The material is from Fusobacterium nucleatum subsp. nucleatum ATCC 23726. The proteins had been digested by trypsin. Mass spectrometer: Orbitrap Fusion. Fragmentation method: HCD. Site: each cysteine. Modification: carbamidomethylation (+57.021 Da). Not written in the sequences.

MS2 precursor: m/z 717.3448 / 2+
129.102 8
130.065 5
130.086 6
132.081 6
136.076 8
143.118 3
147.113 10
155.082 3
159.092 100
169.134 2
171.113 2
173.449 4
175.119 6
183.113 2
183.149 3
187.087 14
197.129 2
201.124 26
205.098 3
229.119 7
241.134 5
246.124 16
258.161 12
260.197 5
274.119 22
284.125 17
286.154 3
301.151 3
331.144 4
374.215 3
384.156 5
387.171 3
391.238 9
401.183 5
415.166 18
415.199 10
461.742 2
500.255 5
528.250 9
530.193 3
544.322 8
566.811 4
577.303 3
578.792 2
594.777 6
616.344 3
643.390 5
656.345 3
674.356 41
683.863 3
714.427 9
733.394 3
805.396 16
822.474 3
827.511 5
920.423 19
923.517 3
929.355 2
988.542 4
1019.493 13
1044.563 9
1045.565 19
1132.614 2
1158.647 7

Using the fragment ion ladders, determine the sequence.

The precursor at m/z 717.3448, charge 2+, has a neutral mass of 1432.675 Da.

y ions in order from the C-terminus, measured from water plus a proton (19.018):
y1 147.113: +128.095 = K
y2 260.197: +113.084 = L/I
y3 391.238: +131.041 = M
y? 577.303: +186.065 = a gap that may be W, or A + D, or E + G (this step gives no order)
y? 674.356: +97.053 = P
y? 805.396: +131.040 = M
y? 920.423: +115.027 = D
y? 1019.493: +99.070 = V
Taking the last y ion from MH+ leaves 414.19 = an unassigned stretch

The b series goes from the N-terminus, and its starting value is a proton (1.007):
b2 229.119: +228.112 = a gap that may be D + L/I, or E + V, or M + P (this step gives no order)
b3 415.199: +186.080 = W

Sequence with mass gaps: [gap 228.112]WVDMP[gap 186.065]MLK. Read L as L or I.

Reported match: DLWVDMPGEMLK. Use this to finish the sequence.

- DL: calculated 228.111, observed 228.112
- GE: calculated 186.064, observed 186.065
Whole peptide: calculated 1432.673 Da, measured 1432.675.

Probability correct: 99%
Labelled peaks: 159.092 W immonium, 674.356 y6, 201.124 a2, 920.423 y8, 415.166 MPGE internal, 284.125 PGE internal, 805.396 y7, 1019.493 y9, 258.161 WV-CO internal, 147.113 y1, 415.199 b3, 528.250 PGEML internal, 391.238 y3, 129.102 y1-H2O, 229.119 b2, 130.086 y1-NH3, 594.777 y10-NH3^2+, 260.197 y2, 401.183 WVD internal, 374.215 y3-NH3, 656.345 y6-H2O, 286.154 WV internal, 577.303 y5, 155.082 PG internal